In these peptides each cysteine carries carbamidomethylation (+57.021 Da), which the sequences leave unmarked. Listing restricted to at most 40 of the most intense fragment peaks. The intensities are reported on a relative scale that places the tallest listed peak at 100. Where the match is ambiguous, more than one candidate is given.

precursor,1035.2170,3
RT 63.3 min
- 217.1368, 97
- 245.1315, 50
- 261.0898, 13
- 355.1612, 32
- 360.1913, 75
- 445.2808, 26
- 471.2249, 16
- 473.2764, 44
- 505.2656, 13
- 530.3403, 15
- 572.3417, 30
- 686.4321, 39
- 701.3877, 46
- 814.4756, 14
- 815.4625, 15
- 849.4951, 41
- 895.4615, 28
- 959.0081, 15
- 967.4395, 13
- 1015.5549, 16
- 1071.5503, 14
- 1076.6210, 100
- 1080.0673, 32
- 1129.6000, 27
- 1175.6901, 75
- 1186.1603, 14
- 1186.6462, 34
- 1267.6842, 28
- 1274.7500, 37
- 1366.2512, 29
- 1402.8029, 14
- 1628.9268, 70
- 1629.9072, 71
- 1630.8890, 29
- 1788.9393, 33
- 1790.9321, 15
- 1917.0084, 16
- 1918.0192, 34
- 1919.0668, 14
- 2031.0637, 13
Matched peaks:
y4: 530.34
y6 +GV: 686.43
y7 +Y: 849.50
y10 +GGI: 1076.62
y11 +V: 1175.69
y12 +V: 1274.75
y13 +Q: 1402.80
y15 +PE: 1628.93
y16 +C: 1788.94
y17 +Q: 1917.01
y17^2: 959.01
y18^2 +I: 1015.55
y19^2 +E: 1080.07
y20^2 +V: 1129.60
y21^2 +L: 1186.16
y22^2 +Y: 1267.68
b2 +LM: 245.13
b4 +EP: 471.22
y8-NH3^2: 473.28
y19-NH3^2: 1071.55
a2: 217.14
int. ME: 261.09
int. PEQ: 355.16
int. PVY: 360.19
int. YLVE: 505.27
int. PVYLV: 572.34
int. PVYLVE: 701.39
y17 M+1: 1918.02
Leading candidate: LMEPVYLVEIQCPEQVVGGIYGVLNRK
Posterior probability: 0.99
PTMs: only the fixed ones
Elemental formula: C140H227N35O40S2
Calculated mass: 3102.6246 Da
Explained intensity: 78%
Cleavages seen: 17 of 26
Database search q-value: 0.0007
Protein match: Elongation factor 2 (EF2, C0HAQ6)
Protein positions: 740-766
Taxon: Salmo salar
Neutral mass: 3102.629 Da
Order taken from the database: L1-M2, E3-P4, P13-E14, G18-I20, G22-V23, L24-K27

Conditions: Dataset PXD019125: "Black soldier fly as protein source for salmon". Organism: Salmo salar. Sample details: material: skin mucus; time: 7 weeks of feeding. Peptides were produced with trypsin as the protease. The mass spectrometer used was Q Exactive, with HCD as the fragmentation method.